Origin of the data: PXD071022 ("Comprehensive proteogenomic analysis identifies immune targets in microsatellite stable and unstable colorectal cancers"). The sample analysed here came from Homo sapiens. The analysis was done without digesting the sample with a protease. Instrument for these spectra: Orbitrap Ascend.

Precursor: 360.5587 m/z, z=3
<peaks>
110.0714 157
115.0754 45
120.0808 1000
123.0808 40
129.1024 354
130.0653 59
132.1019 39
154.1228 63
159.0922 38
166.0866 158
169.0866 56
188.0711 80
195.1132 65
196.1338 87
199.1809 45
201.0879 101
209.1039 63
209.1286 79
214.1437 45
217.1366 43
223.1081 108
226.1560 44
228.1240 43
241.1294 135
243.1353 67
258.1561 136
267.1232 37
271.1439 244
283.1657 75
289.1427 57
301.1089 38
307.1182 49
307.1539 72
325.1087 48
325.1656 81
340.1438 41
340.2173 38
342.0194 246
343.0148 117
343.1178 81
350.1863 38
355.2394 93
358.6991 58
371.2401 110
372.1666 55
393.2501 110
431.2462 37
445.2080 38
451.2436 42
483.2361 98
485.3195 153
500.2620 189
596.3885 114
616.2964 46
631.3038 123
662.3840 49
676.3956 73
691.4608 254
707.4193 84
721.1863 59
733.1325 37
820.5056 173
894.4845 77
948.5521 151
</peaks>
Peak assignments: imm. F 120.0808, y1 166.0866, y3 393.2501, b2-17 209.1286, b3^2 195.1132, b2 226.1560
Suggested sequence: KPYLGKKVF (0.85)
Modifications: none; Monoisotopic mass: 1078.6539 Da; Precursor mass error: +0.3 ppm; Matched intensity: 22%; Cleavages seen: 4 of 8; Protein: Protein MMS22-like (MMS22L, Q6ZRQ5); Position in protein: 927-935; Order taken from the database: K1-P2, L4-K6, K7-V8